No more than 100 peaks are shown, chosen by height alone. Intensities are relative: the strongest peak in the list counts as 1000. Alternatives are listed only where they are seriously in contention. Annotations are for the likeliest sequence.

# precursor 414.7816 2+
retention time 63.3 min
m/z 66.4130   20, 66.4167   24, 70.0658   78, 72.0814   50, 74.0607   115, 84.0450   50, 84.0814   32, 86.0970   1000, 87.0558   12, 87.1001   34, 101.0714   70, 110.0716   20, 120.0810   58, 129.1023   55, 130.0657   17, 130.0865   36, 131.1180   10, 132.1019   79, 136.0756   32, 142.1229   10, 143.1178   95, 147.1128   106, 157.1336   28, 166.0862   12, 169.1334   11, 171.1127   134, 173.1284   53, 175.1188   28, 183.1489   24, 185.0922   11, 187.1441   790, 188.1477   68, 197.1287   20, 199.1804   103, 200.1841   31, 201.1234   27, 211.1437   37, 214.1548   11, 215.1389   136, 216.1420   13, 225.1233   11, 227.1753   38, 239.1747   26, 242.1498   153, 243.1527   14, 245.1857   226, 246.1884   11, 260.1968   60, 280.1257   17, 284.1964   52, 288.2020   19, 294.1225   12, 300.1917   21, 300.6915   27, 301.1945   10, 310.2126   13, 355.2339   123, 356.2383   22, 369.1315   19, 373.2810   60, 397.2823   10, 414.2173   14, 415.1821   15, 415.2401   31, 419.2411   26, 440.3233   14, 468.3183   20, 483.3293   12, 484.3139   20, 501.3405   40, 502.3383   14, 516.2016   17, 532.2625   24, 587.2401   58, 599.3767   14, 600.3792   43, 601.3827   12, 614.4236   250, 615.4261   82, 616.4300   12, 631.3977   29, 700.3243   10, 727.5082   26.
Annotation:
mz,ion
147.1128,y1 +K
260.1968,y2 +I
373.2810,y3 +I
501.3405,y4 +Q
614.4236,y5 +L
727.5082,y6 +L
215.1389,b2 +TL
129.1023,y1-H2O
130.0865,y1-NH3
483.3293,y4-H2O
484.3139,y4-NH3
197.1287,b2-H2O
310.2126,b3-H2O
74.0607,a1
187.1441,a2
199.1804,internal LL-CO
214.1548,internal LQ-CO
227.1753,internal LL
242.1498,internal LQ
355.2339,internal LLQ
468.3183,internal LLQI
84.0450,imm(Q-NH3)
84.0814,imm(K-NH3)
86.0970,imm(L/I)
101.0714,imm(Q)
87.1001,imm(L/I) 13C
188.1477,a2 13C
200.1841,internal LL-CO 13C
216.1420,b2 13C
243.1527,internal LQ 13C
356.2383,internal LLQ 13C
615.4261,y5 13C
616.4300,y5 13C2
Call: TLLQIIK
Est. probability: 99%
Formula: C39H73N9O10 | Mass error: +0.7 ppm | Bonds covered: 6 of 6 | Taxon: Giardia intestinalis | Observed mass: 827.549 Da | Order not shown by the fragments: none

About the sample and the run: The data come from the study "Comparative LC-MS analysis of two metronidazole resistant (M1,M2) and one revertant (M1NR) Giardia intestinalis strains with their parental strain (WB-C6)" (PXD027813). This one is from Giardia lamblia ATCC 50803. Recorded for this sample: material: trophozoite cells; medium: TYI-S-33; strain: WB-C6; genotype: parental, metronidazole sensitive. Protein cleavage by trypsin. The measurements used Q Exactive Plus as the mass spectrometer and HCD for fragmentation.